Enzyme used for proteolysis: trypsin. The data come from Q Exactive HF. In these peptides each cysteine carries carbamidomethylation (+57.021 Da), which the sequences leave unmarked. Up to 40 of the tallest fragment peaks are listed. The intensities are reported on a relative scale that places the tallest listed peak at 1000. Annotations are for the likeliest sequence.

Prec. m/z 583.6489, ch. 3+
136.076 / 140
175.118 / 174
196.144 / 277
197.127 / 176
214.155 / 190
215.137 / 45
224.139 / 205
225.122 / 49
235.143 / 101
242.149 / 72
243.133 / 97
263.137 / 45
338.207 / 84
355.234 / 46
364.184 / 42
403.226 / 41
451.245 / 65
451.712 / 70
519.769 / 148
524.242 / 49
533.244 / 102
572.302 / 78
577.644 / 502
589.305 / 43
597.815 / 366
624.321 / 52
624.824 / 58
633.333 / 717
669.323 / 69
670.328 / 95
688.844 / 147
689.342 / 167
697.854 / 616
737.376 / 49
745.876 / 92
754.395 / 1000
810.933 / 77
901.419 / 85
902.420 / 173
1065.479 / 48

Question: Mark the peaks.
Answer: [(175.12, "y1"), (451.25, "y7(2+)"), (519.77, "y8(2+)"), (597.82, "y10(2+)"), (633.33, "y11(2+)"), (697.85, "y12(2+)"), (810.93, "y14(2+)"), (242.15, "b2"), (355.23, "b3"), (737.38, "y6-NH3"), (589.31, "y10-NH3(2+)"), (624.32, "y11-H2O(2+)"), (624.82, "y11-NH3(2+)"), (688.84, "y12-H2O(2+)"), (689.34, "y12-NH3(2+)"), (745.88, "y13-NH3(2+)"), (224.14, "b2-H2O"), (225.12, "b2-NH3"), (338.21, "b3-NH3"), (214.16, "a2"), (577.64, "parent-H2O(3+)"), (215.14, "int. LE-CO"), (243.13, "int. LE")]

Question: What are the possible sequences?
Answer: QLLEAGVHFGHQTRR (0.99)

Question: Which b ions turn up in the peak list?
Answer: b2 and b3.

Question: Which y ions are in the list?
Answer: y1, y7, y8, y10, y11, y12 and y14.

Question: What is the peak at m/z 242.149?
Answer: m/z 242.149, ion b2, the first 2 residues (QL), charge 1+.

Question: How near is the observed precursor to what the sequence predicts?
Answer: Theoretical m/z 583.6483; mass error +1.0 ppm.